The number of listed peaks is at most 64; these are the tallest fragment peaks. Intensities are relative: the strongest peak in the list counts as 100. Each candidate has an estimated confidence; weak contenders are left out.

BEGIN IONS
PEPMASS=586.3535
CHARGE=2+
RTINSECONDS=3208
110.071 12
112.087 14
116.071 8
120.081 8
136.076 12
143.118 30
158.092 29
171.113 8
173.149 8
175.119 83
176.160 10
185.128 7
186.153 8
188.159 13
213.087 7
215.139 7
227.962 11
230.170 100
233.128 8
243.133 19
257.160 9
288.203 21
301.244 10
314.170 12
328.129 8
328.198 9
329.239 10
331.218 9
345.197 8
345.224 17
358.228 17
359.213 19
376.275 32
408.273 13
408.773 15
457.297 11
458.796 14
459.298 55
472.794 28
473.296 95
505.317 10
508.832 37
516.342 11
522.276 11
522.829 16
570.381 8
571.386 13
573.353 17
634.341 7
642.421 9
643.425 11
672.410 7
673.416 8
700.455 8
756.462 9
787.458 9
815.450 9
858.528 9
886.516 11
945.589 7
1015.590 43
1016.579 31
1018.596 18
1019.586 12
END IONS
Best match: [+229.1629]-GAVLANELR
Chance of being right: 0.90
Modifications: a TMT 6/10/11-plex tag on the N-terminus; Error: +0.1 ppm; Explained intensity: 25%; Protein: Eukaryotic translation initiation factor 3 subunit D-1 (eIF3d1, Q9VCK0); Precursor neutral mass: 1170.692 Da
Peaks accounted for:
| m/z | ion |
|---|---|
| 112.087 | imm(R-NH3) |
| 158.092 | y(1)-NH3 |
| 175.119 | y(1) |
| 230.170 | whole tag |
| 288.203 | y(2) |
| 358.228 | b(2) |
| 457.297 | b(3) |
| 570.381 | b(4) |

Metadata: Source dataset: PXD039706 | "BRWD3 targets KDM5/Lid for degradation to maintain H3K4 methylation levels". Sample organism: Drosophila melanogaster. Conditions of this sample: material: embryos; time: 18-24 h after egg laying; extract: anti-HA immunoprecipitation; mixed conditions: BRWD3-HA IP and Oregon-R control IP, 3 replicates each. The protease here was trypsin. Spectra were acquired by HCD fragmentation; the instrument was Orbitrap Fusion.